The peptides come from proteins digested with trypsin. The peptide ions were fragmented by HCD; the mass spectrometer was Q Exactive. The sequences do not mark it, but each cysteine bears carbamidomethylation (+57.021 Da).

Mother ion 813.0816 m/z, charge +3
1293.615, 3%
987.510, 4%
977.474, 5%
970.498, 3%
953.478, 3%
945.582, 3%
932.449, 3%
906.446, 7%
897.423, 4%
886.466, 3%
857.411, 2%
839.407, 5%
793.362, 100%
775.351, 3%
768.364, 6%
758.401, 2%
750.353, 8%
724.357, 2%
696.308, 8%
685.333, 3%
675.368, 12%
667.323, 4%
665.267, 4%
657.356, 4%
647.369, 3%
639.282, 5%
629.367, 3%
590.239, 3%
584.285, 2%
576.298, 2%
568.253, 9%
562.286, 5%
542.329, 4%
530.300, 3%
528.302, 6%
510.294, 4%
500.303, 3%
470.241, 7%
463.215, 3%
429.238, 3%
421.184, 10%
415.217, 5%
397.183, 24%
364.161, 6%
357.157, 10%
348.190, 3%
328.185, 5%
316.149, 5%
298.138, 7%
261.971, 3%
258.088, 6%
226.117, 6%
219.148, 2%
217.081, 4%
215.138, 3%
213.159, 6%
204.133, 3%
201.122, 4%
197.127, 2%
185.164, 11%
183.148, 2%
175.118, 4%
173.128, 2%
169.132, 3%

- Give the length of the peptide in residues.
  Residues: 24.

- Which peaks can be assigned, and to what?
  y2 +GK at 204.13, y3 +C at 364.16, y4 +G at 421.18, y5 +F at 568.25, y6 +A at 639.28, y7 +G at 696.31, y8 +P at 793.36, y8++ at 397.18, y9 +I at 906.45, y10 +A at 977.47, y14 at 1293.62, b2 +VL at 213.16, b3 +D at 328.19, b4 +S at 415.22, b5 +L at 528.30, b6 +F at 675.37, b8 +PC at 932.45, b5-H2O at 510.29, b6-H2O at 657.36, a2 at 185.16, a5 at 500.30, a6 at 647.37, internal SL-CO at 173.13, internal SL at 201.12, internal PGA at 226.12, internal PC at 258.09, internal LDS-H2O at 298.14, internal LDS at 316.15, internal SLF at 348.19, internal PCV at 357.16, internal DSLF at 463.22, internal PCVL at 470.24, internal PCVLGG at 584.29, internal PGAFGC at 590.24

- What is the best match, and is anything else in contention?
  VLDSLFPCVLGGTTAIPGAFGCGK
Reliability: 99%

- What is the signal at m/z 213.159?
  The peak at m/z 213.159 is the ion b2, which here means the first 2 residues (VL), charge 1+.

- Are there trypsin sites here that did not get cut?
  Missed cleavages: none.

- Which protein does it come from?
  H(+)-transporting two-sector ATPase (TRIADDRAFT_50246, B3RW75, Trichoplax adhaerens), residues 213 to 236.